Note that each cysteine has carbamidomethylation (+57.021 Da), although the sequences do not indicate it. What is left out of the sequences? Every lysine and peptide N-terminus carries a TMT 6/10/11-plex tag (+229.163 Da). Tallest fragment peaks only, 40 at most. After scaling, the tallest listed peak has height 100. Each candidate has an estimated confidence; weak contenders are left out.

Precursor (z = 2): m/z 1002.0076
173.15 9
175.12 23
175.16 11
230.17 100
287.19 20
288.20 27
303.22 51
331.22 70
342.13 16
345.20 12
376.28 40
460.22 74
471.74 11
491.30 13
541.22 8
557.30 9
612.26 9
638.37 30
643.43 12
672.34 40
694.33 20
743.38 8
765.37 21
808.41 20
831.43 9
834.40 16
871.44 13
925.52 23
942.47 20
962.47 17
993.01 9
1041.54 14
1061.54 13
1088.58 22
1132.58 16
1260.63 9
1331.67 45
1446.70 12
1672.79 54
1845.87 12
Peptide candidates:
1) TPEDAQAVMNAQTEIR (99%)
Calculated mass: 2001.9992 Da
Organism: Mus musculus
Precursor neutral mass: 2002.001 Da
Stretches of unproven order: P2-E3, N10-E14
Peak labels: 230.17 [whole tag], 331.22 [b1], 1672.79 [y15], 303.22 [a1], 1331.67 [y12], 672.34 [b4], 288.20 [y2], 175.12 [y1], 942.47 [b7], 962.47 [y8], 342.13 [internal PED], 1132.58 [y10], 1041.54 [b8], 871.44 [b6], 1061.54 [y9], 1446.70 [y13], 1260.63 [y11], 993.01 [parent-H2O++], 612.26 [internal PEDAQA], 831.43 [y7], 743.38 [b5], 541.22 [internal PEDAQ]

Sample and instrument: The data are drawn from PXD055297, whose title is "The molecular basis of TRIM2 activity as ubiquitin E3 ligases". The study covers Homo sapiens and Mus musculus. The study identifies ubiquitination substrates of the E3 ligase TRIM2 with ubiquitin-specific proximity labelling and TMT proteomics in transfected HEK293-T cells, maps TMEM106B ubiquitination sites and interactors, and profiles the full proteome of wild type versus TRIM2/TRIM3 double knockout mouse stem cell-derived neurons. Cleavage enzyme: trypsin. The fragments were produced by HCD.